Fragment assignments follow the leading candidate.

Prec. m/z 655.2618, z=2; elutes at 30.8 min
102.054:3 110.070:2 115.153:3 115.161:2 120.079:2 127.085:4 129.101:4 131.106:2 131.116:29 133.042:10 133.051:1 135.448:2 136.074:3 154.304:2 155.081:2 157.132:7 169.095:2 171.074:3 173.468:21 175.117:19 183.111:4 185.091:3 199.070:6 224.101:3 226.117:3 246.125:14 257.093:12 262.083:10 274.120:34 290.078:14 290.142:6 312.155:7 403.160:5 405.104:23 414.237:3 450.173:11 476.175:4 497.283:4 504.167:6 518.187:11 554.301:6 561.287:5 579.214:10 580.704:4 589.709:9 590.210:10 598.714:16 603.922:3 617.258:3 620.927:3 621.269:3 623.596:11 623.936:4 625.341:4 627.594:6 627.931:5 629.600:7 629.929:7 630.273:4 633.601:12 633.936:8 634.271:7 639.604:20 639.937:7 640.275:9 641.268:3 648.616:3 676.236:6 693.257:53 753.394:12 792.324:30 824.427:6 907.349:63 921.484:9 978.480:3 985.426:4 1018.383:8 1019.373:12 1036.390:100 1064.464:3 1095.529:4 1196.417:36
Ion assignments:
Imm-E	102.05
Imm-C(cam)	133.04
y1	175.12
a2	246.13
int(C[+57.0215]E-CO)	262.08
b2	274.12
int(C[+57.0215]E)	290.08
y2	290.14
b3	403.16
int(C[+57.0215]ED)	405.10
y3	450.17
b4	518.19
y4	579.21
y9-H2O++	589.71
y9-H2O++ iso1	590.21
y9++	598.71
b5	617.26
y5-NH3	676.24
y5	693.26
y6	792.32
y7	907.35
y8-H2O	1018.38
y8-NH3	1019.37
y8	1036.39
y9	1196.42
Proposed sequence: IC[+57.0215]EDVNEC[+57.0215]DR
Certainty: very high, 99%
Other possibilities: none
Modified residues: carbamidomethylation on C2 and carbamidomethylation on C8
Calculated monoisotopic mass: 1308.5075 Da
Matched intensity: 61%
Backbone bonds with an ion: 9 of 9
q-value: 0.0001
Species: Labeo rohita
Residues the ladder does not order: none

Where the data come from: Sampled organism(s): Labeo rohita. Sample details: material: intestine tissue; treatment: vehicle (PBS injection); time: 48 hours post infection. The digest was prepared with trypsin. Fragmentation by HCD; spectra measured on Orbitrap Fusion.